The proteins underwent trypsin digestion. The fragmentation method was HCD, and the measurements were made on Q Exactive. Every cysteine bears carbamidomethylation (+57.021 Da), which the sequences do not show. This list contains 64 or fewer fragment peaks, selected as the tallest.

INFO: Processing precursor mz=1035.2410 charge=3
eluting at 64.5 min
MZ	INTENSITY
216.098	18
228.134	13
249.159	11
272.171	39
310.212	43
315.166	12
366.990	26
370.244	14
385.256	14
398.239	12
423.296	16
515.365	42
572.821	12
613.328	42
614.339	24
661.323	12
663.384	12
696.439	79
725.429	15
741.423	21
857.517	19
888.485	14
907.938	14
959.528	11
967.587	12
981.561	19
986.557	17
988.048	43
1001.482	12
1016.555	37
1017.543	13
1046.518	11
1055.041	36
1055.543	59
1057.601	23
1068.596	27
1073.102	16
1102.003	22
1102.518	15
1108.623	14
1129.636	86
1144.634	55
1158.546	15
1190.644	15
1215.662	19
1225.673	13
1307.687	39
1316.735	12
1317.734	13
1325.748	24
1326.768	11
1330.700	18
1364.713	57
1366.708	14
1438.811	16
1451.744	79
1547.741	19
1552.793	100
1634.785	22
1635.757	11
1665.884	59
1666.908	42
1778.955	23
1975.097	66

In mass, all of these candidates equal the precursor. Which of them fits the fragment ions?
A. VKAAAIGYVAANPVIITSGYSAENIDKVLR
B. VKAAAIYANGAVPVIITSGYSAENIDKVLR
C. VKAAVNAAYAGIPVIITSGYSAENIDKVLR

C (VKAAVNAAYAGIPVIITSGYSAENIDKVLR). The b and y ion matches total 18 for A, 20 for B and 25 for C.

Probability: 99%
Fragment assignments: 1552.793 y14+, 1129.636 b12+, 1451.744 y13+, 1975.097 y18+, 1665.884 y15+, 1364.713 y12+, 1144.634 y10+, 310.212 int(IPV), 988.048 y18++, 515.365 y4+, 1307.687 y11+, 1016.555 b11+, 1325.748 b14+, 1057.601 y9+, 1778.955 y16+, 857.517 y7+, 986.557 y8+, 423.296 int(IPVI), 1073.102 y20++, 725.429 b8+, 888.485 b9+, 370.244 b4+, 1108.623 y21++, 1225.673 y23++, 228.134 int(NI), 572.821 y10++, 663.384 b14++, 959.528 b10+